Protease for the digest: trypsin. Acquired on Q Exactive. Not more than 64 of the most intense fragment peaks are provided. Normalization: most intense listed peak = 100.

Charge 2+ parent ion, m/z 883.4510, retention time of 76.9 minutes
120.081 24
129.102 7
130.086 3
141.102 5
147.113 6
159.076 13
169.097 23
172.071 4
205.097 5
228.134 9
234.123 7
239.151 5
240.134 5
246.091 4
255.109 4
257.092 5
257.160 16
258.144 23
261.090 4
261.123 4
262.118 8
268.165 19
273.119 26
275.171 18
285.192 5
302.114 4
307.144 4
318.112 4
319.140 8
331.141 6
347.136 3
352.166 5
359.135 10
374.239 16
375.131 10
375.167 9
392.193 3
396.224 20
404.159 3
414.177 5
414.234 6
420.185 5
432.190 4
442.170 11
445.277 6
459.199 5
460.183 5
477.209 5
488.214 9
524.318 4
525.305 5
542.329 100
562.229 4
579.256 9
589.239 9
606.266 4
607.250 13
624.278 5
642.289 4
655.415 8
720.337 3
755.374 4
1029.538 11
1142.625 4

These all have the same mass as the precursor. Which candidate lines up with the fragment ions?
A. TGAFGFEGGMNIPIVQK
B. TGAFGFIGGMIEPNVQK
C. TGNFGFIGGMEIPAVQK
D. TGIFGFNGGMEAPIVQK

C, peptide TGNFGFIGGMEIPAVQK. Series b and y, matched ions: 4 for A, 4 for B, 13 for C and 6 for D.

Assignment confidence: 99%
Assigned peaks: 147.11 is y1 | 275.17 is y2 | 374.24 is y3 | 445.28 is y4 | 542.33 is y5 | 655.42 is y6 | 1029.54 is y10 | 1142.63 is y11 | 159.08 is b2 | 273.12 is b3 | 420.19 is b4 | 477.21 is b5 | 624.28 is b6 | 129.10 is y1-H2O | 130.09 is y1-NH3 | 257.16 is y2-H2O | 258.14 is y2-NH3 | 525.31 is y5-NH3 | 255.11 is b3-H2O | 459.20 is b5-H2O | 460.18 is b5-NH3 | 606.27 is b6-H2O | 607.25 is b6-NH3 | 720.34 is b7-NH3 | 392.19 is a4 | 141.10 is int(PA-CO) | 169.10 is int(PA) | 172.07 is int(GN) | 205.10 is int(FG) | 228.13 is int(VQ) | 234.12 is int(NF-CO) | 246.09 is int(GGM) | 261.09 is int(ME) | 262.12 is int(NF) | 268.17 is int(PAV) | 318.11 is int(GME) | 319.14 is int(GNF) | 352.17 is int(FGF) | 375.13 is int(GGME) | 396.22 is int(PAVQ) | 120.08 is immonium F